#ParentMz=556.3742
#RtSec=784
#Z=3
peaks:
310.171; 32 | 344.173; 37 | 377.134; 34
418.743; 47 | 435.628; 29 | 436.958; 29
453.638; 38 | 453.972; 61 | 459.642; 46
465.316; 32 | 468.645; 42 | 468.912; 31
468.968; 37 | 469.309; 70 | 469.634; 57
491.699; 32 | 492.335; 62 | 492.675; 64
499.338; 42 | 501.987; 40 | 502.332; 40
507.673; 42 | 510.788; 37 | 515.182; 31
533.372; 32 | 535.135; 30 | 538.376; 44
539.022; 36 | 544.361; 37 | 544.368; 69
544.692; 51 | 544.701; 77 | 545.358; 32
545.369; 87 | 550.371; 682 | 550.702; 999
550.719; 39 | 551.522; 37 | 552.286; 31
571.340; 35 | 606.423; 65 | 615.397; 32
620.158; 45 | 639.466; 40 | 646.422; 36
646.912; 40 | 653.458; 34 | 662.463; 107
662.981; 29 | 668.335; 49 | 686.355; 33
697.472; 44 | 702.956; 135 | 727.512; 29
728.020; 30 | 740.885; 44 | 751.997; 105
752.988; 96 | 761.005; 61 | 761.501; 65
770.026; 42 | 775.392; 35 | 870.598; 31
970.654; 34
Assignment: QSKILKVIRKNIVK - 90%
Modified residues: none
Formula: C76H143N23O18
Theoretical neutral mass: 1666.0981 Da
Error: +1.6 ppm
Residues the ladder does not order: S2-K3, I4-V7, I8-V13
Ions assigned:
550.371: precursor-H2O+++
550.702: precursor-NH3+++
646.422: b11-NH3++
662.463: y11++
702.956: b12-NH3++
751.997: b13-H2O++
761.005: b13++
761.501: y13-NH3++
770.026: y13++
870.598: y7

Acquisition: Species of origin: Mus musculus. Conditions of this sample: material: liver; extract: endogenous peptide extract. The workflow contained no protease digestion step. Instrument = timsTOF HT.